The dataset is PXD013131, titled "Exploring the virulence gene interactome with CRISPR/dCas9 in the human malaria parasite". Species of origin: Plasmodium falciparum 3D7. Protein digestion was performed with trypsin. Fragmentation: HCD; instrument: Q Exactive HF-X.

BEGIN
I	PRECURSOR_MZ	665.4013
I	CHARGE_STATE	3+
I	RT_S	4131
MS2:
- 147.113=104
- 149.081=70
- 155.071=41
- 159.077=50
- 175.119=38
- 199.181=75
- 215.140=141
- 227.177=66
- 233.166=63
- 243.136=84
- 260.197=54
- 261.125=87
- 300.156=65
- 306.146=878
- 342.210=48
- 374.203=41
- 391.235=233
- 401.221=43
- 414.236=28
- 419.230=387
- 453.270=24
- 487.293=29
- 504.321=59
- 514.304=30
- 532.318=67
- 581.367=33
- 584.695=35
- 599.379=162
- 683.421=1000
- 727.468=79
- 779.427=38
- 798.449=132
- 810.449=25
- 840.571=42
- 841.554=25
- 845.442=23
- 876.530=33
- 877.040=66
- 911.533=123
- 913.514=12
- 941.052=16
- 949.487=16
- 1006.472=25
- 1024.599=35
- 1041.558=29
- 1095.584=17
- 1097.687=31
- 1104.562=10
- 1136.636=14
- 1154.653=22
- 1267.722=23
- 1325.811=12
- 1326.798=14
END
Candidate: LEGIQKDIGSLLKPEILK (0.99)
Elemental formula: C91H160N22O27
Explained intensity: 20%
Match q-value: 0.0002
Protein's organism: Plasmodium falciparum
Observed mass: 1993.182 Da
Order taken from the database: I4-K6, D7-I8, G9-S10, P14-I16
Fragment annotation: 147.113 (y1); 215.140 (a2); 243.136 (b2); 260.197 (y2); 300.156 (b3); 581.367 (y5-H2O); 584.695 (y16 3+); 599.379 (y5); 727.468 (y6); 840.571 (y7); 876.530 (y16 2+); 941.052 (y17 2+); 1041.558 (b10); 1097.687 (y10); 1136.636 (b11-H2O); 1154.653 (b11); 1267.722 (b12); 1325.811 (y12)